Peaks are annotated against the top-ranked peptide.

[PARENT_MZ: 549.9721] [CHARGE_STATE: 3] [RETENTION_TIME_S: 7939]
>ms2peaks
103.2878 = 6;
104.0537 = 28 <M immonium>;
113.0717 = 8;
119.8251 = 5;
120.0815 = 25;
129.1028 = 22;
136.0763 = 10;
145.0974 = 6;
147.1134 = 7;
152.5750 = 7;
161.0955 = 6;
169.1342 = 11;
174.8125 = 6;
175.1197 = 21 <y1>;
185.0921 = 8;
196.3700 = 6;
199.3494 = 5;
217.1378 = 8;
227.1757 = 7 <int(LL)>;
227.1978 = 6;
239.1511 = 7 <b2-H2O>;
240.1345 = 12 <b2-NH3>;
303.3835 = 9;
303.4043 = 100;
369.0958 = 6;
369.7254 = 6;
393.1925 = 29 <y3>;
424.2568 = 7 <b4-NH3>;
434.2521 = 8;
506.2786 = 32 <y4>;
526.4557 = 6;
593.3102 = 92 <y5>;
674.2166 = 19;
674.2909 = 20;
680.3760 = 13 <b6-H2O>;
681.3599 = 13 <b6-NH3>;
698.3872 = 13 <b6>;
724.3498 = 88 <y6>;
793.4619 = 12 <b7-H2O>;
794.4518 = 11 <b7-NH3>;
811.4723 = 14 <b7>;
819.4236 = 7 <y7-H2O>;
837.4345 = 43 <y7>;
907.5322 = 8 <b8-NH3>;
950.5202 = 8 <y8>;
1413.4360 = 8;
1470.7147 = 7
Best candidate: QKLAQELLMSLSMR
Probability: 99%
Modified residues: none
Precursor mass error: +5.9 ppm
Matched intensity: 57%
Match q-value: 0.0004
Source protein: Delta-1-pyrroline-5-carboxylate synthase (P5CS, Q9VNW6)
Position in protein: 111-124
Protein's organism: Drosophila melanogaster
Observed mass: 1646.894 Da
Order not shown by the fragments: Q1-E6, S12-M13

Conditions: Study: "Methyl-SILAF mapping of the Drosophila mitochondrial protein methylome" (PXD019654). Sample origin: Drosophila melanogaster. Digestion: trypsin. Fragmentation was carried out by HCD.